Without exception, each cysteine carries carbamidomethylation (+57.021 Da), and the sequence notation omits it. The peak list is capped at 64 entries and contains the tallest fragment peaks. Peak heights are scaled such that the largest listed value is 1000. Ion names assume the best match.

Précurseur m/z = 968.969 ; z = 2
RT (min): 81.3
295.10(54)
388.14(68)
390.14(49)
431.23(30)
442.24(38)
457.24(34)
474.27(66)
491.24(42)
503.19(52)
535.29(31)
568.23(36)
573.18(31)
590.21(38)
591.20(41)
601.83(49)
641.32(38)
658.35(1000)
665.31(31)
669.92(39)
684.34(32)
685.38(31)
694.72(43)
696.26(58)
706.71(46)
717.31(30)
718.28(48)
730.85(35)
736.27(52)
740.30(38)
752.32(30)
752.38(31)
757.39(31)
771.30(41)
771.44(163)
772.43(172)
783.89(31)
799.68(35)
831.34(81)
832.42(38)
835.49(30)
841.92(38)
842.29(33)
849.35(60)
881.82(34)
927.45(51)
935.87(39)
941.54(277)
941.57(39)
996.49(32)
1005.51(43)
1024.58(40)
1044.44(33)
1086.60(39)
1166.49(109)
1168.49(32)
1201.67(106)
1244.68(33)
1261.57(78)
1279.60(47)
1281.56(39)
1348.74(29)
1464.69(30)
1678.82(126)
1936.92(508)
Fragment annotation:
mz,ion
388.14,b3
457.24,y4-NH3
474.27,y4
641.32,y6-NH3
658.35,y6
718.28,b6-H2O
736.27,b6
771.44,y7
831.34,b7-H2O
849.35,b7
941.54,y9
1024.58,y10-CH4SO
1166.49,b10
1201.67,y11
1261.57,b11-H2O
1279.60,b11
1348.74,y12
1678.82,y15
1936.92,precursor
Interpretation: EEENSFLM(+15.99)GLLPSPTTR (confidence 99%)
Modifications: oxidation on M8 | Monoisotopic mass: 1935.9248 Da | Cleavages seen: 9 of 16 | Protein match: Galactose-specific lectin nattectin-like (LOC113089128, A0A6P6NTE5) | Residues whose order the peaks leave open: N4-S5, G9-L10, P12-S13, P14-R17

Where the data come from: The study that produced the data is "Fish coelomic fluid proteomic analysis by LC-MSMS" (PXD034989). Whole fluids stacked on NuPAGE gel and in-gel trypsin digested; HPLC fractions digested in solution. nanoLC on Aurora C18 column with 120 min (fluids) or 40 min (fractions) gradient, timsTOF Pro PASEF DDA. The protease used was trypsin. Instrument of acquisition: timsTOF Pro.